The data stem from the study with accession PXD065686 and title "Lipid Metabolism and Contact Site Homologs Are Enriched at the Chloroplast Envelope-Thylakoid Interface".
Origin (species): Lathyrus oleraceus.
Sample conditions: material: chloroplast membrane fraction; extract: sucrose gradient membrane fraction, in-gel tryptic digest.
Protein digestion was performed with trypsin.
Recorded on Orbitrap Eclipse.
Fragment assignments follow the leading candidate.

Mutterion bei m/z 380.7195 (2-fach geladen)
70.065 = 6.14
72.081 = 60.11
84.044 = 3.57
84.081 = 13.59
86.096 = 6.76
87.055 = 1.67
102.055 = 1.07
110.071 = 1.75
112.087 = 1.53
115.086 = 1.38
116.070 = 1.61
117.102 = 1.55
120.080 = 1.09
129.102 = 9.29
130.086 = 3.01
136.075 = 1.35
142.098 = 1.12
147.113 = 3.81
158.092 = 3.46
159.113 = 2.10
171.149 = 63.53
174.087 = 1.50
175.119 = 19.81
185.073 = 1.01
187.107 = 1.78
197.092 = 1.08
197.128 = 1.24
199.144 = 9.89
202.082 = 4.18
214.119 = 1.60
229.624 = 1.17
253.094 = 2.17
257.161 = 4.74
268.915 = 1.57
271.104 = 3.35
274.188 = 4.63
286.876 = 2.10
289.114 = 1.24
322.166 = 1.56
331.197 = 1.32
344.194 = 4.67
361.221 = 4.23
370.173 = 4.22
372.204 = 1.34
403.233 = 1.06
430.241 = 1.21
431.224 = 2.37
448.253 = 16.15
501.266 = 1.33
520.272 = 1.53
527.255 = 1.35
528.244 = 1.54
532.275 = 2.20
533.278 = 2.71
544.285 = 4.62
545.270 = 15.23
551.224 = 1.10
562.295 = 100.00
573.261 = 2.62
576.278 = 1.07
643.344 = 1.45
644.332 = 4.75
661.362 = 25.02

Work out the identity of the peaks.
175.119 is y1 +R | 274.188 is y2 +V | 361.221 is y3 +S | 448.253 is y4 +S | 562.295 is y5 +N | 661.362 is y6 +V | 199.144 is b2 +VV | 158.092 is y1-NH3 | 257.161 is y2-NH3 | 344.194 is y3-NH3 | 430.241 is y4-H2O | 431.224 is y4-NH3 | 544.285 is y5-H2O | 545.270 is y5-NH3 | 644.332 is y6-NH3 | 171.149 is a2 | 372.204 is precursor-NH3²⁺ | 159.113 is internal SV-CO | 174.087 is internal NS-CO | 187.107 is internal SV | 202.082 is internal NS | 214.119 is internal VN | 271.104 is internal NSS-H2O | 289.114 is internal NSS | 72.081 is imm(V) | 87.055 is imm(N) | 112.087 is imm(R-NH3)

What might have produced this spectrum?
#1 VVNSSVR [99%]